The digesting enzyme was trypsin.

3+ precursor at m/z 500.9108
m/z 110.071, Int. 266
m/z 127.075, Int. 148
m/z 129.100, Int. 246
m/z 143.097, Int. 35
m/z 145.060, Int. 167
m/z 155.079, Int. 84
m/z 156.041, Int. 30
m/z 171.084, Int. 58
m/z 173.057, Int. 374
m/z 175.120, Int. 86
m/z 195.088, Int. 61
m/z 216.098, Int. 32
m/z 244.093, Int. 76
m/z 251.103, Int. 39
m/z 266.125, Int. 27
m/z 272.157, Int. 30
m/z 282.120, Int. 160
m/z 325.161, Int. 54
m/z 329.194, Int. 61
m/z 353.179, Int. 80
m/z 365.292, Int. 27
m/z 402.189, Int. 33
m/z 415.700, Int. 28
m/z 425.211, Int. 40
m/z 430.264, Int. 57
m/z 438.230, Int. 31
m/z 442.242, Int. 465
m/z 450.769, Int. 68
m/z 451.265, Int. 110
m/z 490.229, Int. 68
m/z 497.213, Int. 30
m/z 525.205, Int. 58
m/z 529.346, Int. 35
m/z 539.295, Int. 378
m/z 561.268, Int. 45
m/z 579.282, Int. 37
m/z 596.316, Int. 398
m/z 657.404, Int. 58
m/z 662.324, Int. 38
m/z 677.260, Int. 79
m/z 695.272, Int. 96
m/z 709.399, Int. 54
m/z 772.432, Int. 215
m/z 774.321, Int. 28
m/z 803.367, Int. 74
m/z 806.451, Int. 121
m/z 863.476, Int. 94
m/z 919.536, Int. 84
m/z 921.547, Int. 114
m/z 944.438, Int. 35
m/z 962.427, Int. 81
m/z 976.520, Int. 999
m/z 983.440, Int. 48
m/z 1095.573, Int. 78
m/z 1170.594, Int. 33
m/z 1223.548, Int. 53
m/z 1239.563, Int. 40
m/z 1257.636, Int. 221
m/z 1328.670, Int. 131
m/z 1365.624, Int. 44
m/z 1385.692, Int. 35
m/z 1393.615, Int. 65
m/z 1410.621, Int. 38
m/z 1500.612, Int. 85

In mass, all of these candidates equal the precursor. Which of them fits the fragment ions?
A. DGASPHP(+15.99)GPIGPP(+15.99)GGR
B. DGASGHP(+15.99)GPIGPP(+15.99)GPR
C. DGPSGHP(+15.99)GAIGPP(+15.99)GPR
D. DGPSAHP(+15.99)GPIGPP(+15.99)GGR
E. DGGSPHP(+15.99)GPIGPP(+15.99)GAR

DGASGHP(+15.99)GPIGPP(+15.99)GPR, candidate B. Matched b and y ion counts: 7 for A, 18 for B, 10 for C, 4 for D and 4 for E.

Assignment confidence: 0.90
Marked peaks:
110.07  Imm-H
145.06  a2
173.06  b2
175.12  y1
195.09  int. GH
216.10  a3
244.09  b3
282.12  int. SGH
329.19  y3
425.21  y4-NH3
442.24  y4
497.21  a6
525.21  b6
539.30  y5
579.28  y6-NH3
596.32  y6
677.26  b8-H2O
695.27  b8
709.40  y7
774.32  b9-H2O
806.45  y8
863.48  y9
962.43  b11
976.52  y10
1170.59  y12
1257.64  y13
1328.67  y14
1385.69  y15